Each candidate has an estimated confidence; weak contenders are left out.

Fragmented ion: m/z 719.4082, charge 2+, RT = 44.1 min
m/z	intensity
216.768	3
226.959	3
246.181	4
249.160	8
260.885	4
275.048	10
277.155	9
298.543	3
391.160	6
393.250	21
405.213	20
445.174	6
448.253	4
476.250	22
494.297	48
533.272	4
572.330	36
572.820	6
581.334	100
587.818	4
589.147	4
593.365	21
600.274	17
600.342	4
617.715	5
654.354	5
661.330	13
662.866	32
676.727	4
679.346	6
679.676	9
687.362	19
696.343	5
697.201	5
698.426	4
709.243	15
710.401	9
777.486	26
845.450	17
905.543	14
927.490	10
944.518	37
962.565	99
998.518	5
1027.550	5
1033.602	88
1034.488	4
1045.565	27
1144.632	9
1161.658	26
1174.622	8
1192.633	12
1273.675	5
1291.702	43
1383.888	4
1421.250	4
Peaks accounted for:
246.181	y2 +VK
393.250	y3 +F
494.297	y4 +T
593.365	y5 +V
777.486	y6 +K(+56.03)
905.543	y7 +Q
962.565	y8 +G
1033.602	y9 +A
1161.658	y10 +Q
581.334	y10^2+
662.866	y11^2+ +Y
277.155	b2 +IY
405.213	b3 +Q
476.250	b4 +A
533.272	b5 +G
661.330	b6 +Q
845.450	b7 +K(+56.03)
944.518	b8 +V
1045.565	b9 +T
1192.633	b10 +F
1291.702	b11 +V
1144.632	y10-NH3
572.330	y10-H2O^2+
572.820	y10-NH3^2+
654.354	y11-NH3^2+
927.490	b8-NH3
1027.550	b9-H2O
1174.622	b10-H2O
587.818	b10-H2O^2+
249.160	a2
448.253	a4
710.401	prec-H2O^2+
Best hit: IYQAGQK(+56.03)VTFVK
Conf.: 0.80
Neutral mass: 1436.802 Da

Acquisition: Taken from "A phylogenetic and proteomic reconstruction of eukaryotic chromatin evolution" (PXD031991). Digestion enzyme: trypsin. Mass spectrometer: Orbitrap Fusion Lumos. Fragmentation method: CID.